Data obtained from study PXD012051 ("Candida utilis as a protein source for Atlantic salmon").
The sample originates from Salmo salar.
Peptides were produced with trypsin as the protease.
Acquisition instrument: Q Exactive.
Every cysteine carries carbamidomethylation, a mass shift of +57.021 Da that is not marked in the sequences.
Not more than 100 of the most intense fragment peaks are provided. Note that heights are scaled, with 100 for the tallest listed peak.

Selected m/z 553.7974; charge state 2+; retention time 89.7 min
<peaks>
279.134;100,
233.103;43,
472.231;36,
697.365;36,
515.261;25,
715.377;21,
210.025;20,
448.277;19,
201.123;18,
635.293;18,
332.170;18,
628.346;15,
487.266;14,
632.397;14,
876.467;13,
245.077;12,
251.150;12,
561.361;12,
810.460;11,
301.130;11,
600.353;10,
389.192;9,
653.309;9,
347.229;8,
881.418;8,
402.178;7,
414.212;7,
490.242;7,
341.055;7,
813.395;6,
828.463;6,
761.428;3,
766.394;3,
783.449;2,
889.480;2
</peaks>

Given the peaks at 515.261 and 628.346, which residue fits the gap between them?
Taking the difference yields 113.085, in agreement with leucine or isoleucine (L/I), residue mass 113.084.

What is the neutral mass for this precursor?
1105.580 Da. Working: subtract the proton mass 1.00728 from the m/z, then multiply by 2.

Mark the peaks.
279.134 y2, 402.178 int. TYH, 414.212 int. YHI, 487.266 a4, 515.261 b4, 600.353 a5, 628.346 b5, 697.365 b6-H2O, 715.377 b6, 828.463 b7

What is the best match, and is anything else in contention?
1. LTYHISLPY (prob. 0.98)

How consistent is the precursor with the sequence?
Using the theoretical m/z of 553.7977, one obtains an error of -0.5 ppm.

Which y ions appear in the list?
y2.

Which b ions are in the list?
b4, b5, b6 and b7.

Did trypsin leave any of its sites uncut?
Zero.